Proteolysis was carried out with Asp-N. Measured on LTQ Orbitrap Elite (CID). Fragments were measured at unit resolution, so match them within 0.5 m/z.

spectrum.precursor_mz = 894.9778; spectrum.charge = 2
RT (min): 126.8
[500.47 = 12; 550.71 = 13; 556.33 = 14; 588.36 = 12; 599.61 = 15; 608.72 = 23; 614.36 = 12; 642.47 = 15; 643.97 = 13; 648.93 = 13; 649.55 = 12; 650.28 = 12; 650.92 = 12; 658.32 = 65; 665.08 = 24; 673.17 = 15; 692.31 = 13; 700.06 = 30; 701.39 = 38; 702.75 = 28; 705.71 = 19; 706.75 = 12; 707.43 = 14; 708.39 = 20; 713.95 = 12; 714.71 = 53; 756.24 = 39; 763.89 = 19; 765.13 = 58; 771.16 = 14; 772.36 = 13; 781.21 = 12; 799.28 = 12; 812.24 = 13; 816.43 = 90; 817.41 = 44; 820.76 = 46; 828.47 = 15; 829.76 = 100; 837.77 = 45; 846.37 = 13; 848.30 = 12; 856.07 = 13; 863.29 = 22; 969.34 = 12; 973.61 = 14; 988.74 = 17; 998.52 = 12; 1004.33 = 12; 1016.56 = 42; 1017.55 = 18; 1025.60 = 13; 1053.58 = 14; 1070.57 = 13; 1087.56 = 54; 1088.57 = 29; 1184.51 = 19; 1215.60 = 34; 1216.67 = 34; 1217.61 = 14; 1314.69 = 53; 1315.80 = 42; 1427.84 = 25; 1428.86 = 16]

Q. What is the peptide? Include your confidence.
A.
  DRKGMIDSLAQVLTEL	99%

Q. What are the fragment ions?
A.
ion	m/z
y5-18	556.33
b5	588.36
b6	701.39
b14^2	765.13
b7	816.43
b7 13C	817.41
y15^2	837.77
y9	973.61
b9-18	998.52
b9	1016.56
b9 13C	1017.55
b10-17 or y10-18	1070.57
b10	1087.56
y10	1088.57
b11	1215.60
b12	1314.69
b12 13C	1315.80
b13	1427.84
b13 13C	1428.86